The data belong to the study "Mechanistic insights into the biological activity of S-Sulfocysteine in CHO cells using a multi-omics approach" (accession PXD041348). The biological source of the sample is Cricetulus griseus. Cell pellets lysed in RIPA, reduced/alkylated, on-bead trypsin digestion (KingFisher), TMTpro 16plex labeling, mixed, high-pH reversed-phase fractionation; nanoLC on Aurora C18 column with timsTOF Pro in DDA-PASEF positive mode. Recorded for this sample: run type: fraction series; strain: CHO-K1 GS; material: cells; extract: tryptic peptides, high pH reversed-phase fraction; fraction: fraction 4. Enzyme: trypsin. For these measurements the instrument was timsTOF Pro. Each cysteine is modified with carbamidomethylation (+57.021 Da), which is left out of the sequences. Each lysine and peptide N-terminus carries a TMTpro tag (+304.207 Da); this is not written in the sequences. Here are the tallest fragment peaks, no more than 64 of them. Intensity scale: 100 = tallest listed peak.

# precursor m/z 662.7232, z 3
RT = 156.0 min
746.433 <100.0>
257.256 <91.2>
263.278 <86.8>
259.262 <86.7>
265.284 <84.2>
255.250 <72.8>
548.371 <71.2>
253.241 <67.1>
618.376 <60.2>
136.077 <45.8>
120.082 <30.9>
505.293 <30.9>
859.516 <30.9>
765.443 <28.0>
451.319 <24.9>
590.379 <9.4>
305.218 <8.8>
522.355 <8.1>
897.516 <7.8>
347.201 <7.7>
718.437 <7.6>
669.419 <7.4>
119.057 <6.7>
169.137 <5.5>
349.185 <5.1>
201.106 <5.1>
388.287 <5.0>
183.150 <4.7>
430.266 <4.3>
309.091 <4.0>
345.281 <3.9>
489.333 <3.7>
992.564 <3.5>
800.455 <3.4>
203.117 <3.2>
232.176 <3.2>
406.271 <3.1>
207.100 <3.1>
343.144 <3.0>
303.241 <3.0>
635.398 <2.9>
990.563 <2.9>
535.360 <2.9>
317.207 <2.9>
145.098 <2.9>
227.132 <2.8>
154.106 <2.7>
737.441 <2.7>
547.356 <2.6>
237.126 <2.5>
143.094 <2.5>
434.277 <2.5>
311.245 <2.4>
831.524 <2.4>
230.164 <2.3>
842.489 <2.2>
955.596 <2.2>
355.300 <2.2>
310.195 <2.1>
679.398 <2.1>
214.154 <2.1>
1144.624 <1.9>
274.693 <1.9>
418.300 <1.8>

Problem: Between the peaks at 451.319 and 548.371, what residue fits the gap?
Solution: That is a gap of 97.052, so it matches proline (P) (residue mass 97.053).

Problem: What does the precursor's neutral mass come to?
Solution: 1985.148 Da, obtained as 3 × (m/z − 1.00728).

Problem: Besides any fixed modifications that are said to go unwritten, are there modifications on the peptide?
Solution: No modifications to list.

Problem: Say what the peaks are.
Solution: Y immonium (136.077) | y2^2 (274.693) | y1 (451.319) | b2 (505.293) | y2 (548.371) | a3 (590.379) | b3 (618.376) | a4 (718.437) | b4 (746.433) | a5 (831.524) | b5-NH3 (842.489) | b5 (859.516) | b6 (990.563) | b8-H2O (1144.624)

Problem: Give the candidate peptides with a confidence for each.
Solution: {"EALQLMATYLPK": 0.99}

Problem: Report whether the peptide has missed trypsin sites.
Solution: There are none.

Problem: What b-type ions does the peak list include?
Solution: b2, b3, b4, b5 and b6.